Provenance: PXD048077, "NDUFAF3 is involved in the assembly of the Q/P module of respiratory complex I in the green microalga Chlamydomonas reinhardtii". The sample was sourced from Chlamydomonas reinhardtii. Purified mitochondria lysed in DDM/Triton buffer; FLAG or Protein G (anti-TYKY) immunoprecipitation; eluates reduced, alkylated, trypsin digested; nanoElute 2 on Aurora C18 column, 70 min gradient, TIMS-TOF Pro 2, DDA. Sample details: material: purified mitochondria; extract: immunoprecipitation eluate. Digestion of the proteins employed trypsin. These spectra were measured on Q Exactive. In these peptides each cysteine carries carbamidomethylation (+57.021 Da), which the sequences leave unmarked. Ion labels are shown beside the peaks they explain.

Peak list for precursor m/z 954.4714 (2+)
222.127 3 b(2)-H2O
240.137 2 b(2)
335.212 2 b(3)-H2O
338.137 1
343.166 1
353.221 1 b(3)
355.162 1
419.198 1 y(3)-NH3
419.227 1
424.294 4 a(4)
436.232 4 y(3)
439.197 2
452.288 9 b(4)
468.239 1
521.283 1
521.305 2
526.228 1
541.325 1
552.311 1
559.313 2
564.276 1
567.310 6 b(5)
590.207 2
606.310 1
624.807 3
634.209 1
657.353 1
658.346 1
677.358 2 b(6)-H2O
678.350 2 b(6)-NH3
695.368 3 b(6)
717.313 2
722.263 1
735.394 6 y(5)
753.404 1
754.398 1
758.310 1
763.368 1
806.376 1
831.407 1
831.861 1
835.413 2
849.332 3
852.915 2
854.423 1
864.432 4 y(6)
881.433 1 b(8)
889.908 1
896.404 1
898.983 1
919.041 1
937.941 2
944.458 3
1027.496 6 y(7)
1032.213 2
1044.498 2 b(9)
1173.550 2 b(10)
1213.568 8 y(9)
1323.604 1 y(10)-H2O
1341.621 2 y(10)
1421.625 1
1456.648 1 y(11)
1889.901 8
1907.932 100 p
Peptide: (pyro)-QKLVDQGEYEWINFR
Reliability: 99%
Competing matches: none in contention
Molecular formula: C88H126N22O26
Calculated mass: 1906.9214 Da
Cleavages seen: 9 of 14
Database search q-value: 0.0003
Protein match: Uncharacterized protein (CHLRE_06g293850v5, A8JFK6)
Location: 245-259
Species: Chlamydomonas reinhardtii